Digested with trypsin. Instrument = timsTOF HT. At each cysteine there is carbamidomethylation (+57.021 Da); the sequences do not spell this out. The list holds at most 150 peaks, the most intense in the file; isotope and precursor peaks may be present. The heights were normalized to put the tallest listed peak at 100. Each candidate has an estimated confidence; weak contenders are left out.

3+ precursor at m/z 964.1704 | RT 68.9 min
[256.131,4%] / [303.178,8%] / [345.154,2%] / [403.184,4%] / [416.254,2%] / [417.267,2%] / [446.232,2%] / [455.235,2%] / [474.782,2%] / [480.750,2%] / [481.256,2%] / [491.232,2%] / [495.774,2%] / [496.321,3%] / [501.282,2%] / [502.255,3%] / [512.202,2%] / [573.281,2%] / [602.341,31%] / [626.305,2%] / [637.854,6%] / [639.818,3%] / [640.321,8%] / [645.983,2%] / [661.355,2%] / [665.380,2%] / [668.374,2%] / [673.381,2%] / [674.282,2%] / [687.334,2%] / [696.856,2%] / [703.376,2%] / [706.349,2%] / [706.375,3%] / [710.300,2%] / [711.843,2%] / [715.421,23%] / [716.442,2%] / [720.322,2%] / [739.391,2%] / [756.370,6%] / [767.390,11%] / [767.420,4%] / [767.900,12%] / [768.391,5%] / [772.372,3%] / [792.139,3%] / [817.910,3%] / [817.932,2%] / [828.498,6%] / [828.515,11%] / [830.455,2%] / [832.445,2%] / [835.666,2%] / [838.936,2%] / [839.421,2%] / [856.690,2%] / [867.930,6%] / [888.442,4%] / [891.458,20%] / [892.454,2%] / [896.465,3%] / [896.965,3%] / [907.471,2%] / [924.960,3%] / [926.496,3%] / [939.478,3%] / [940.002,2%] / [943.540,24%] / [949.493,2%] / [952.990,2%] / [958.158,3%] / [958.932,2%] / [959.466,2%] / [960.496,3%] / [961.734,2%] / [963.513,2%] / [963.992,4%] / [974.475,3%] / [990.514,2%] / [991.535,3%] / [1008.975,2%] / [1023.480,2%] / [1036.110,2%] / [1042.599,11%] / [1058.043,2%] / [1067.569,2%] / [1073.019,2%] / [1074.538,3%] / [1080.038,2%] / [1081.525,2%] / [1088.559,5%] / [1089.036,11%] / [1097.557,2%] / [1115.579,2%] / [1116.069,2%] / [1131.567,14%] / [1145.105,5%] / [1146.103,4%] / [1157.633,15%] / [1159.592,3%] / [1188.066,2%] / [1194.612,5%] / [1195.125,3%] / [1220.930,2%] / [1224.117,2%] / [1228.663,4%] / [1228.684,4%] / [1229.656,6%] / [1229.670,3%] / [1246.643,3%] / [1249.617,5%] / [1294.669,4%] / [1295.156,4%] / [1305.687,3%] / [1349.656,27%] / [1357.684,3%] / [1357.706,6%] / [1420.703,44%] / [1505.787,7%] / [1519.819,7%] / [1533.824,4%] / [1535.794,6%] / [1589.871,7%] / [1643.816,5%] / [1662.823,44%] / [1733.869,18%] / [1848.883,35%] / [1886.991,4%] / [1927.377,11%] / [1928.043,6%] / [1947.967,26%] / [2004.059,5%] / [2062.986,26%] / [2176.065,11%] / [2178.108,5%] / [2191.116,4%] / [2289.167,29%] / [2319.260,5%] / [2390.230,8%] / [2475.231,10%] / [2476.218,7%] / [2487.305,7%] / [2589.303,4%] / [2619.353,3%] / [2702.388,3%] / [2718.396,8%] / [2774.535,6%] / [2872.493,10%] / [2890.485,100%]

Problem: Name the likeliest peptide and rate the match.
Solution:
* TATEVANAHHVFAALEADVDILWIGAR, probability 99%

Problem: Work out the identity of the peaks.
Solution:
303.178  y3
416.254  y4
602.341  y5
715.421  y6
828.515  y7
943.540  y8
1042.599  y9
1157.633  y10
1228.663  y11
1357.706  y12
1159.592  y21++
2718.396  y25
403.184  b4
502.255  b5
573.281  b6
687.334  b7
1131.567  b11
639.818  b12++
1349.656  b13
1420.703  b14
767.390  b15++
1662.823  b16
1733.869  b17
1848.883  b18
924.960  b18++
1947.967  b19
974.475  b19++
2062.986  b20
2176.065  b21
1088.559  b21++
2289.167  b22
2475.231  b23
1294.669  b24++
926.496  y8-NH3
1058.043  y19-H2O++
256.131  b3-H2O
1023.480  b20-NH3++
1080.038  b21-NH3++
958.158  precursor-H2O+++
2890.485  precursor
1229.656  y11 isotope
1229.670  y11 isotope
2476.218  b23 isotope

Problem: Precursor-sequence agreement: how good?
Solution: Calculated m/z 964.1664 implies an error of +4.2 ppm.

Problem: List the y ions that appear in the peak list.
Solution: y3, y4, y5, y6, y7, y8, y9, y10, y11, y12, y21 and y25.